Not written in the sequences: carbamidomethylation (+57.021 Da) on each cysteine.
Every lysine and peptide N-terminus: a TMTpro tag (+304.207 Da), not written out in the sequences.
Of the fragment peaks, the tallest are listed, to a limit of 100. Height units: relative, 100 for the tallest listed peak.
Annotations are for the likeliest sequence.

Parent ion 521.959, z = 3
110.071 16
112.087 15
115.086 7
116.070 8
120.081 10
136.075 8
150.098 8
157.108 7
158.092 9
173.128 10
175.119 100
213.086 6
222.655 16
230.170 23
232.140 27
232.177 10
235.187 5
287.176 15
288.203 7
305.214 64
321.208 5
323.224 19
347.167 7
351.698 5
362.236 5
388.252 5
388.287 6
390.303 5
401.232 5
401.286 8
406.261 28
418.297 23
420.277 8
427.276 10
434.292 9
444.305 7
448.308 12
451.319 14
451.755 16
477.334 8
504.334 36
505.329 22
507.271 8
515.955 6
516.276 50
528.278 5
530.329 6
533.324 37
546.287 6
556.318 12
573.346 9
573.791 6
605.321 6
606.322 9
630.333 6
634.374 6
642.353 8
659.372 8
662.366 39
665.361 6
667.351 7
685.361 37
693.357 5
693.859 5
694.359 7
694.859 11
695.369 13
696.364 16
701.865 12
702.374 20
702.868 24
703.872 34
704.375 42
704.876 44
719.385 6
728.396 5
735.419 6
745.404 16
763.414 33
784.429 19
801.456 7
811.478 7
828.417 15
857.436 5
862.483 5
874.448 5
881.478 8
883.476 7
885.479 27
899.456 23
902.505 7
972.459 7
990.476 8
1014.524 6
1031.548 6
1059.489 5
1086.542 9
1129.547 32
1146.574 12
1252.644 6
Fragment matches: 112.087 (imm. R-NH3) | 157.108 (y1-H2O) | 158.092 (y1-NH3) | 175.119 (y1) | 222.655 (y3++) | 287.176 (y4++) | 305.214 (intact tag) | 351.698 (y5++) | 390.303 (a1) | 401.232 (y6++) | 418.297 (b1) | 427.276 (y3-NH3) | 444.305 (y3) | 451.755 (y7++) | 505.329 (a2) | 507.271 (y8-H2O++) | 515.955 (precursor-H2O+++) | 516.276 (y8++) | 528.278 (int(EELR)) | 533.324 (b2) | 556.318 (y4-NH3) | 573.346 (y4) | 573.791 (y9++) | 634.374 (a3) | 662.366 (b3) | 685.361 (y5-NH3) | 735.419 (a4) | 745.404 (b4-H2O) | 763.414 (b4) | 784.429 (y6-NH3) | 801.456 (y6) | 862.483 (b5) | 885.479 (y7-NH3) | 902.505 (y7) | 1014.524 (y8-NH3) | 1031.548 (y8) | 1129.547 (y9-NH3) | 1146.574 (y9)
Interpretation: IDQ(deam)TVEELRR
How sure: 99%
Modifications: deamidation on Q3
Bonds covered: 8 of 9
Neutral mass: 1562.855 Da

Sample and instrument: The specimen is from Homo sapiens. Digestion was done with trypsin. Instrument = Orbitrap Exploris 480; fragmentation = HCD.